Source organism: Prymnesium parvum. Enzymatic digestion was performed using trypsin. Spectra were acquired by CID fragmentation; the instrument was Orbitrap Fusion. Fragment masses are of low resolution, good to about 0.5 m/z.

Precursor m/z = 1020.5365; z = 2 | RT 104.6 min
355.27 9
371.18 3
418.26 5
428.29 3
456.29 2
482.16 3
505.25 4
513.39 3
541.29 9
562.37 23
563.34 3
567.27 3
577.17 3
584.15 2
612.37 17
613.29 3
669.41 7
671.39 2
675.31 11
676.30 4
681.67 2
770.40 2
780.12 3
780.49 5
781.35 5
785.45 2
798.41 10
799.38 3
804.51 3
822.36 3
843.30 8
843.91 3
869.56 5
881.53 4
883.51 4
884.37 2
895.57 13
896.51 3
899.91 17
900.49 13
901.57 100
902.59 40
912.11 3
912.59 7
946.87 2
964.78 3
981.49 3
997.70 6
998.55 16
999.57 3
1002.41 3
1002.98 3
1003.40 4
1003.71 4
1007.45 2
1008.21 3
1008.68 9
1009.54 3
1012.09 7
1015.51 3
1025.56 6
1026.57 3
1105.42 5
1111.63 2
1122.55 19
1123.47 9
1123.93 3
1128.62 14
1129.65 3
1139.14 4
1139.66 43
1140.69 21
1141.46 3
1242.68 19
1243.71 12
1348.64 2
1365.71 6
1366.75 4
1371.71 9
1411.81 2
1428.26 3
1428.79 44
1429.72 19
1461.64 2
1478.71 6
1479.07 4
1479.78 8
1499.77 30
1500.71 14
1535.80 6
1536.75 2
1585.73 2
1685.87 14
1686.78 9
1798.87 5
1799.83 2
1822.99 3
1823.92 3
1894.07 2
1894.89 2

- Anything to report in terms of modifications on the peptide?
  No, there is none to report.

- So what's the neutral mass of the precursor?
  Neutral mass = 2 × (m/z − 1.00728) = 2039.058 Da.

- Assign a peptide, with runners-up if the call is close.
  IQLWAGENLNPELGSSIAK
Match probability: 0.99

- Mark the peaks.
  y(9) (901.57), y(14) (1428.79), b(10) (1139.66), y(9) isotope (902.59), y(15) (1499.77), y(6) (562.37), b(10) isotope (1140.69), b(10)-NH3 (1122.55), y(14) isotope (1429.72), y(12) (1242.68), y(17) 2+ (899.91), b(5) (612.37), y(10)-NH3 (998.55), y(15) isotope (1500.71), y(16) (1685.87), y(11) (1128.62), b(8)-NH3 (895.57), y(12) isotope (1243.71), y(7) (675.31), b(7) (798.41), y(13) (1371.71), b(10)-NH3 isotope (1123.47), b(4) (541.29), y(16) isotope (1686.78), b(3) (355.27), y(16) 2+ (843.30), b(6) (669.41), b(8) (912.59), b(9) (1025.56), b(12) (1365.71), b(13) (1478.71), b(14) (1535.80), b(7)-H2O (780.49), y(4) (418.26), y(17) (1798.87), y(5) (505.25), b(12) isotope (1366.75), y(9)-H2O (883.51), y(7) isotope (676.30), y(10) (1015.51), y(6) isotope (563.34), a(4) (513.39), b(5) isotope (613.29), y(11) isotope (1129.65), b(7) isotope (799.38), b(9) isotope (1026.57), y(10)-NH3 isotope (999.57), b(8)-NH3 isotope (896.51), b(17) isotope (1823.92), y(8) (804.51), b(17) (1822.99), b(14) isotope (1536.75), y(17) isotope (1799.83), b(9)-H2O (1007.45), b(13)-NH3 (1461.64), b(18) (1894.07), b(18) isotope (1894.89), a(7) (770.40), b(12)-NH3 (1348.64), y(14)-NH3 (1411.81)

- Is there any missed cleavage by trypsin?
  None were missed.

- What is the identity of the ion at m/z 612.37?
  Peak at m/z 612.37, assigned b(5): the first 5 residues (IQLWA), charge 1+.

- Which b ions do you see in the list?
  b3, b4, b5, b6, b7, b8, b9, b10, b12, b13, b14, b17 and b18.

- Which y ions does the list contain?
  y4, y5, y6, y7, y8, y9, y10, y11, y12, y13, y14, y15, y16 and y17.